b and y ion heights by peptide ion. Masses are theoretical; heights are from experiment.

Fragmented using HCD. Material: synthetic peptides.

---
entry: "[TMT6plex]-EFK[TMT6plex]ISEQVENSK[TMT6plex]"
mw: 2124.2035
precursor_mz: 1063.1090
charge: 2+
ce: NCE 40
mass_to_charge: [359.213,376.276,463.308,506.281,577.351,596.853,660.882,706.393,710.416,774.937,805.462,810.472,831.959,863.539,884.006,933.520,976.623,1062.563,1149.595,1192.698,1262.679,1320.756,1419.825,1548.867,1619.937,1662.910]
abundance: [5497,4299,4499,2600,5200,1000,1400,4499,500,600,2099,600,300,9999,1000,1999,3701,2300,3701,3701,2300,3999,1200,900,300,500]
ann: ["b1","y1","y2","b2","y3","b6^2","b7^2","y4","b8^2","b9^2","y5","y10^2","b10^2","b3","y11^2","y6","b4","y7","y8","b6","y9","b7","b8","b9","y10","b10"]

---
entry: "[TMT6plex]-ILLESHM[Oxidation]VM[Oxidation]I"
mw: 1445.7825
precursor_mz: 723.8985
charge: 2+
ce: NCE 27
mass_to_charge: [279.137,343.254,378.206,456.338,461.782,525.241,535.299,569.422,584.833,658.351,662.300,698.465,749.332,785.497,878.375,922.556,991.459,1069.591,1104.543,1168.660]
abundance: [1500,600,1200,400,1999,1000,8900,400,9198,9999,400,1899,800,1000,100,1300,100,900,200,500]
ann: ["y2","b1","y3","b2","b6^2","y4","b7^2","b3","b8^2","b9^2","y5","b4","y6","b5","y7","b6","y8","b7","y9","b8"]

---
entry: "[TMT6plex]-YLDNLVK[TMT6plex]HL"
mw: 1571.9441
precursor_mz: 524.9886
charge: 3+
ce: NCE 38
mass_to_charge: [132.102,269.161,313.713,363.247,393.234,419.789,476.811,506.318,534.324,590.866,621.345,626.419,652.903,721.432,725.487,735.387,838.571,848.472,947.540,1067.641]
abundance: [100,6000,1200,1000,2099,300,800,1899,200,200,6601,6098,9999,300,1700,8900,200,3401,800,100]
ann: ["y1","y2","y3^2","y4^2","b1","y5^2","y6^2","b2","y7^2","y8^2","b3","y3","b7^2","b8^2","y4","b4","y5","b5","b6","y7"]

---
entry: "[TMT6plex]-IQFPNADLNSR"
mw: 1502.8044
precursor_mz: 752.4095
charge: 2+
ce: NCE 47
mass_to_charge: [175.119,262.151,343.254,376.194,471.313,489.278,604.305,618.381,675.342,789.385,829.477,886.438,1015.541,1033.506]
abundance: [5400,1800,9901,1100,9999,6899,400,3000,300,200,500,600,400,200]
ann: ["y1","y2","b1","y3","b2","y4","y5","b3","y6","y7","b5","y8","b7","y9"]

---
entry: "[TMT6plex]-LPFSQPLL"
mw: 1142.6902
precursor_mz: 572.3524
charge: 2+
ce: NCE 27
mass_to_charge: [132.102,245.186,342.239,587.375,674.407,801.451,802.466,1012.603]
abundance: [100,400,4899,1200,800,100,9999,200]
ann: ["y1","y2","y3","b3","b4","y7","b5","b7"]

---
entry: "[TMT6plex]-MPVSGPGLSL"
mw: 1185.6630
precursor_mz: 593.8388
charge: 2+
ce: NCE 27
mass_to_charge: [132.102,219.134,332.218,361.211,458.263,486.292,543.314,557.332,630.346,644.364,701.385,826.467,855.460,968.544,1055.576]
abundance: [700,5600,400,1500,100,2199,900,4799,500,3200,6201,200,9999,4799,300]
ann: ["y1","y2","y3","b1","b2","y5","y6","b3","y7","b4","b5","y9","b7","b8","b9"]

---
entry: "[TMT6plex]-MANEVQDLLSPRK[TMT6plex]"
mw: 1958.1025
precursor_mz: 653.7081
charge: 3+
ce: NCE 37
mass_to_charge: [315.218,358.734,361.211,376.276,415.276,432.248,471.819,529.332,546.291,593.361,629.430,642.896,675.333,707.417,716.462,764.438,774.402,792.424,799.957,829.546,942.630,1017.487,1057.657,1130.571,1185.715,1243.655,1284.784,1330.687]
abundance: [900,400,1300,2400,300,800,9999,500,1000,400,500,1100,3200,400,800,900,1999,400,2600,600,500,5097,600,800,700,300,400,200]
ann: ["y3^2","y4^2","b1","y1","y5^2","b2","y6^2","y7^2","b3","y8^2","y3","y9^2","b4","y10^2","y4","y11^2","b5","b12^2","y12^2","y5","y6","b7","y7","b8","y8","b9","y9","b10"]

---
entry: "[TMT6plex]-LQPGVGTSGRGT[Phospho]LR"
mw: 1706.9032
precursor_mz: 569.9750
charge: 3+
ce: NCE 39
mass_to_charge: [175.119,288.203,343.254,471.313,591.843,620.354,625.387,724.456,781.477,1026.578]
abundance: [6899,4799,4399,9999,700,400,6201,1700,1200,400]
ann: ["y1","y2","b1","b2","b10^2","b11^2","b4","b5","b6","b9"]

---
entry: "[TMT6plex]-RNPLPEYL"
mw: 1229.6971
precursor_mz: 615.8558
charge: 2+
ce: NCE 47
mass_to_charge: [132.102,295.165,355.729,386.271,404.256,468.777,500.314,521.261,597.367,710.451,807.504,936.546]
abundance: [4285,5238,8094,9999,6666,4285,5714,1905,4761,3809,476,1428]
ann: ["y1","y2","b4^2","b1","b5^2","b6^2","b2","y4","b3","b4","b5","b6"]

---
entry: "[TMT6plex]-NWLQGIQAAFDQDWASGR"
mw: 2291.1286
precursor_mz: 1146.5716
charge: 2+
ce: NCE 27
mass_to_charge: [175.119,232.140,319.172,344.213,390.210,530.292,576.289,643.377,691.316,771.435,819.374,828.457,934.401,941.541,974.969,1069.599,1081.470,1140.636,1152.507,1211.673,1223.544,1351.603,1358.742,1464.687,1473.769,1521.708,1649.767,1716.854,1762.851]
abundance: [700,600,1000,2600,1000,3100,9999,4499,700,4499,7299,1300,900,3501,300,1899,1300,1800,1300,1300,1300,1500,700,300,2300,1100,600,1200,300]
ann: ["y1","y2","y3","b1","y4","b2","y5","b3","y6","b4","y7","b5","y8","b6","y17^2","b7","y9","b8","y10","b9","y11","y12","b10","y13","b11","y14","y15","b13","y16"]

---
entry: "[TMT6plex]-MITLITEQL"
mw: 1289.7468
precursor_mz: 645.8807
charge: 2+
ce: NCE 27
mass_to_charge: [132.102,260.160,490.251,575.342,688.427,801.511,902.558,1031.601]
abundance: [500,3401,800,800,5297,9999,3899,3200]
ann: ["y1","y2","y4","b3","b4","b5","b6","b7"]

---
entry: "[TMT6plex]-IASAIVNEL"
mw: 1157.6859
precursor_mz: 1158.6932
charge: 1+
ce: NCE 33
mass_to_charge: [343.254,375.187,414.291,474.256,501.323,572.361,685.445,784.513,898.556,1027.599]
abundance: [3000,100,2900,100,3701,9999,9501,4399,1899,1600]
ann: ["b1","y3","b2","y4","b3","b4","b5","b6","b7","b8"]

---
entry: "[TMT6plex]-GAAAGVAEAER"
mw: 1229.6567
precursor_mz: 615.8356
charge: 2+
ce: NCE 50
mass_to_charge: [175.119,287.192,304.162,358.229,375.199,429.266,500.303,557.324,575.278,656.393,674.347,727.430,731.368,802.405,856.473,873.442]
abundance: [7099,2300,300,3000,1999,3300,2800,9999,600,3501,200,1300,300,400,500,300]
ann: ["y1","b1","y2","b2","y3","b3","b4","b5","y5","b6","y6","b7","y7","y8","b8","y9"]

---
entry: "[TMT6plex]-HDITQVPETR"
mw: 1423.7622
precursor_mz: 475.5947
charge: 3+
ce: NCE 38
mass_to_charge: [175.119,184.118,241.632,251.635,276.167,298.174,348.698,367.229,405.209,412.727,482.256,502.262,595.340,601.330,696.388,729.389,824.446,830.437]
abundance: [1700,700,2300,1700,5000,900,1000,1899,1200,600,8300,9999,2300,1600,1500,1000,1400,800]
ann: ["y1","b1^2","b2^2","y4^2","y2","b3^2","b4^2","b1","y3","b5^2","b2","y4","b3","y5","b4","y6","b5","y7"]